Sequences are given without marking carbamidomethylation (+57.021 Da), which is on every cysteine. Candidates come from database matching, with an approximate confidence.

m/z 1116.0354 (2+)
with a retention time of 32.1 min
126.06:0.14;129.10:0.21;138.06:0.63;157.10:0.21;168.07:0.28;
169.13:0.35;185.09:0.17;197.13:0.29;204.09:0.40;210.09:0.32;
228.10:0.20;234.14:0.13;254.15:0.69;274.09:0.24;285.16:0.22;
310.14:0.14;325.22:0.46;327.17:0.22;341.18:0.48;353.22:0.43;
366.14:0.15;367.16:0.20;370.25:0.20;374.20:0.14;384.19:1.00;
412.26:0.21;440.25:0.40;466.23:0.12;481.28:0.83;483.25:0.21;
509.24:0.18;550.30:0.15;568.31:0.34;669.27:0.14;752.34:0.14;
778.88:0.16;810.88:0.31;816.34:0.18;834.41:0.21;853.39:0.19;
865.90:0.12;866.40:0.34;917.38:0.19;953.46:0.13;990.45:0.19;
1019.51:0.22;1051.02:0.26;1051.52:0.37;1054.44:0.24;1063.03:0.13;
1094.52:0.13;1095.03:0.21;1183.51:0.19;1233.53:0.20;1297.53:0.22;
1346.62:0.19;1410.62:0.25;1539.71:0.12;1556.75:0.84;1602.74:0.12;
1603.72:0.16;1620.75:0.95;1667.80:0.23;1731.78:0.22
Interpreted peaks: {"y1-H2O": 129.10, "b2-H2O": 210.09, "b2": 228.10, "y2": 234.14, "internal PVG": 254.15, "internal GVQ": 285.16, "b3": 327.17, "internal PVGV": 353.22, "y4-CH4SO": 374.20, "b4": 384.19, "internal PVGVQ": 481.28, "b5": 483.25, "y5": 509.24, "y6": 669.27, "y7-CH4SO": 752.34, "y14-CH4SO++": 778.88, "y14++": 810.88, "y7": 816.34, "b15-NH3++": 853.39, "y15-H2O++": 865.90, "y15-NH3++": 866.40, "y8": 917.38, "b18-H2O++": 990.45, "y19++": 1051.02, "y19++ M+1": 1051.52, "y9": 1054.44, "y11-CH4SO": 1233.53, "y11": 1297.53, "y12-CH4SO": 1346.62, "y12": 1410.62, "y14-CH4SO": 1556.75, "y14-H2O": 1602.74, "y14-NH3": 1603.72, "y14": 1620.75, "y15-NH3": 1731.78}
Peptide: (carb)-SPVGVQPILNEHTFCAGM(ox)SK (confidence 90%)
Modified residues: carbamylation on the N-terminus and oxidation on M18 | Molecular formula: C95H151N27O31S2 | Theoretical neutral mass: 2230.0511 Da | Mass error: +2.3 ppm | Explained intensity: 60% | Organism: Homo sapiens | Order not shown by the fragments: P7-I8, N10-E11, A16-M18, S19-K20

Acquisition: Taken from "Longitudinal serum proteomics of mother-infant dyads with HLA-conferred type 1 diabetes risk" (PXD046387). Sample origin: Homo sapiens. Recorded for this sample: material: serum; clinical group: HLA-conferred type 1 diabetes risk; time: time of delivery. Digestion enzyme: trypsin. Spectra were acquired by HCD fragmentation; the instrument was Q Exactive HF.